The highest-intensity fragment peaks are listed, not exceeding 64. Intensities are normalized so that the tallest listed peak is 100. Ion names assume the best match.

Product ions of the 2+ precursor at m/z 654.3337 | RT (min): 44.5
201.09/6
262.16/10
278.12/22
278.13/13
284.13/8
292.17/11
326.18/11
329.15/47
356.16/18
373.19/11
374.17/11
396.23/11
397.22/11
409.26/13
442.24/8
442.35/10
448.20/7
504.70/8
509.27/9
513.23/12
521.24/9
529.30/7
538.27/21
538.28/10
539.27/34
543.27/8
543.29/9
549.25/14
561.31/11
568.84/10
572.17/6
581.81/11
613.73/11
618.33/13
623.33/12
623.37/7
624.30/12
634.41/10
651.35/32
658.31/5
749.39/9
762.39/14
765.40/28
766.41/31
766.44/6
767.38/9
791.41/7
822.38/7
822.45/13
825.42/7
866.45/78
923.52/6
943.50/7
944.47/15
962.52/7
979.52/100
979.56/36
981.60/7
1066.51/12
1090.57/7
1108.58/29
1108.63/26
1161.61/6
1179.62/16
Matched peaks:
* 262.16 = y2 +SR
* 538.27 = y4 +FE
* 651.35 = y5 +L
* 326.18 = y5^2
* 765.40 = y6 +N
* 866.45 = y7 +T
* 979.52 = y8 +L
* 1108.58 = y9 +E
* 1179.62 = y10 +A
* 329.15 = b3 +(cam)-AAE
* 442.24 = b4 +L
* 543.27 = b5 +T
* 373.19 = y3-18
* 374.17 = y3-17
* 521.24 = y4-17
* 962.52 = y8-17
* 1090.57 = y9-18
* 1161.61 = y10-18
* 201.09 = int. AE
What it could be:
1. (cam)-AAELTNLFESR - 90%
Calculated monoisotopic mass: 1306.6517 Da
Intensity explained: 45%
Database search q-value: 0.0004
Neutral mass: 1306.653 Da

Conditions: Sample from Arabidopsis thaliana. The sample: material: seedlings; time: 10 days; extract: anti-GFP immunoprecipitation. The proteins underwent trypsin digestion. The mass spectrometer used was timsTOF Pro, with CID as the fragmentation method.